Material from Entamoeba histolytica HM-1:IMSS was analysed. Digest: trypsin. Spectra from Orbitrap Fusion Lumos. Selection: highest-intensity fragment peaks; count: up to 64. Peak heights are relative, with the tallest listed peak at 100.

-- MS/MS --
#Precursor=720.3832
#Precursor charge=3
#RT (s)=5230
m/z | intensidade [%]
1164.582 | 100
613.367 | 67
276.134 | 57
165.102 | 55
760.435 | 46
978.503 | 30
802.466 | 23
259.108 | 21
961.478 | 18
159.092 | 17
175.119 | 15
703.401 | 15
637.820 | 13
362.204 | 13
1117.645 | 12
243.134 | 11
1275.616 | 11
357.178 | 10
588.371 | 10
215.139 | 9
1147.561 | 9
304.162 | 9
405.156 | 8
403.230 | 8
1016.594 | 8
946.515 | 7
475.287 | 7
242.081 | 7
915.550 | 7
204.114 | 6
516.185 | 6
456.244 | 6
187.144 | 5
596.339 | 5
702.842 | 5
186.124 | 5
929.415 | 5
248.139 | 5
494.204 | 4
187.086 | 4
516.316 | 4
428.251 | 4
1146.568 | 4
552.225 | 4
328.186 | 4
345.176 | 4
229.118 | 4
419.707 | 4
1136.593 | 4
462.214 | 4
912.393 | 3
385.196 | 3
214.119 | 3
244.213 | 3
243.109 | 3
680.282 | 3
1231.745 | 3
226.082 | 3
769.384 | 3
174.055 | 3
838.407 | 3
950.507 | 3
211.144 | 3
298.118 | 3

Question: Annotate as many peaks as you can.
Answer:
  802.466 y7
  703.401 y6
  362.204 y3
  1117.645 y10
  243.134 b2
  357.178 b3
  588.371 y5
  215.139 a2
  1016.594 y9
  475.287 y4
  915.550 y8
  456.244 b4
  929.415 b8
  428.251 a4
  345.176 y3-NH3
  912.393 b8-NH3
  769.384 b7

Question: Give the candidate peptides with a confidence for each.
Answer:
1. LENVANQC[Carbamidomethyl]ITTLVDLINTK | very high